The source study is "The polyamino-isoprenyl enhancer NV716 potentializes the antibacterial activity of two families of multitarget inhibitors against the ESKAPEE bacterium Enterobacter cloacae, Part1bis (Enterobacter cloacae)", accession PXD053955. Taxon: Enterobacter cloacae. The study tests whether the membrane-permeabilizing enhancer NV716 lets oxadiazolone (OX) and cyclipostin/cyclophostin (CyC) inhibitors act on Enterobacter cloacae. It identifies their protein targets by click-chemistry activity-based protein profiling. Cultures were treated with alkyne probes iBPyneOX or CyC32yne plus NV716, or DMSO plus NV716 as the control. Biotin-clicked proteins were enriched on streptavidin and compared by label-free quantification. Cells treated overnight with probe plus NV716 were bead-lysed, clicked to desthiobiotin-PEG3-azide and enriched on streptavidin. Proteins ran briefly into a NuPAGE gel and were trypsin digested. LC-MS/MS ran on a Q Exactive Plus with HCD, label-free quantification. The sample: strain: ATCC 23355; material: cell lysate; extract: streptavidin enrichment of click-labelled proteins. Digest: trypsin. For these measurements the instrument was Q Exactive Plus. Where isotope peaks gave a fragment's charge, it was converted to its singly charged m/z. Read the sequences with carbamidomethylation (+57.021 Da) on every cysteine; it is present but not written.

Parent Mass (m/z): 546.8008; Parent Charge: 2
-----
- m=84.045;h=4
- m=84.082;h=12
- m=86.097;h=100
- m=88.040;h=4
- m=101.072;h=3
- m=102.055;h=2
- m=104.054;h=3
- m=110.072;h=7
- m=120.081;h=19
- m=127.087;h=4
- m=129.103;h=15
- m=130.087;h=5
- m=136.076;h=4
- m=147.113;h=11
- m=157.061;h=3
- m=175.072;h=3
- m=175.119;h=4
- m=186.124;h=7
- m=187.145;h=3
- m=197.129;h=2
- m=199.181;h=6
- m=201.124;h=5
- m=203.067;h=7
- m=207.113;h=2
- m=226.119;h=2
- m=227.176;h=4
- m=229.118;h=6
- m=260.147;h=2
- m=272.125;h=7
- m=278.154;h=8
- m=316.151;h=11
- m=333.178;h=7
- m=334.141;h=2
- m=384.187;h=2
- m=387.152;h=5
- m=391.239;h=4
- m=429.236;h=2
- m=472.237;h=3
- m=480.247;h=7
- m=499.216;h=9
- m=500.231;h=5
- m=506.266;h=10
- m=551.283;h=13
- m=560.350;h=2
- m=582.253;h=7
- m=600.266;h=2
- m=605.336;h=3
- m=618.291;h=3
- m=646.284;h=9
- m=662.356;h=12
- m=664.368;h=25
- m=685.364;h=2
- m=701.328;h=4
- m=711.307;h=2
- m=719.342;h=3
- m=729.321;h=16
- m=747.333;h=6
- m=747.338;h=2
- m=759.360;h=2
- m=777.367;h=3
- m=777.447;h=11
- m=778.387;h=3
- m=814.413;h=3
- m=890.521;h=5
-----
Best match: SDIILAFGEK [firm]
Mods: none
Chemical formula: C50H81N11O16
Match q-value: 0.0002
Protein's organism: Enterobacter cloacae
Matched peaks:
E-H2O immonium	84.045
K-NH3 immonium	84.082
L/I immonium	86.097
D immonium	88.040
E immonium	102.055
F immonium	120.081
y1-H2O	129.103
y1-NH3	130.087
y1	147.113
a2	175.072
int(II-CO)	199.181
int(DI-CO)	201.124
b2	203.067
int(II)	227.176
int(DI)	229.118
b3	316.151
y3	333.178
int(FGE)	334.141
b4	429.236
y4	480.247
y5	551.283
y6	664.368
y7	777.447